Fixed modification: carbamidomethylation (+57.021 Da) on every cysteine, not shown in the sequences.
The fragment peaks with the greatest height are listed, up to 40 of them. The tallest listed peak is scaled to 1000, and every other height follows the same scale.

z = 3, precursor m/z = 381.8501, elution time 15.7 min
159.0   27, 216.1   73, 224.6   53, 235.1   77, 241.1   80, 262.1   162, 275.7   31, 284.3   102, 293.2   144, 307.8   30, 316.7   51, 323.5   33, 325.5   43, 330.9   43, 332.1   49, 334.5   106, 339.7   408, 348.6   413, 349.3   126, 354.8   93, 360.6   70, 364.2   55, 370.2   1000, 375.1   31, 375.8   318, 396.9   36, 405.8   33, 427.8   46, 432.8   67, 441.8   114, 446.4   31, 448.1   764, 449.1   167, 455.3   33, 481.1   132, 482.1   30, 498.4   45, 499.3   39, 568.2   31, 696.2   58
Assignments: {"262.1": "y2", "448.1": "y3", "332.1": "y5^2", "405.8": "y6^2", "455.3": "y7^2", "235.1": "b2", "481.1": "b4", "241.1": "b4^2", "568.2": "b5", "696.2": "b6", "348.6": "b6^2", "441.8": "b7^2", "339.7": "b6-H2O^2", "375.8": "precursor-H2O^3", "159.0": "immonium W", "449.1": "y3 13C", "482.1": "b4 13C"}
Proposed peptide: PHVM(+15.99)SQWSR
Probability: 0.99
Close rivals: none
Mods: oxidation on M4
Formula: C49H74N16O14S
Calculated mass: 1142.5291 Da
Error: -0.6 ppm
Intensity explained: 55%
Backbone bonds with an ion: 6 of 8
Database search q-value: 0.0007
Observed mass: 1142.528 Da
Residues whose order the peaks leave open: P1-H2, S8-R9

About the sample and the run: Experimental condition: run type: standard; material: synthetic tryptic peptide pool. How were the spectra acquired? On Orbitrap Fusion ETD, using CID. The fragment scans are low resolution (about ±0.5 m/z). The sample consists of synthetic peptides.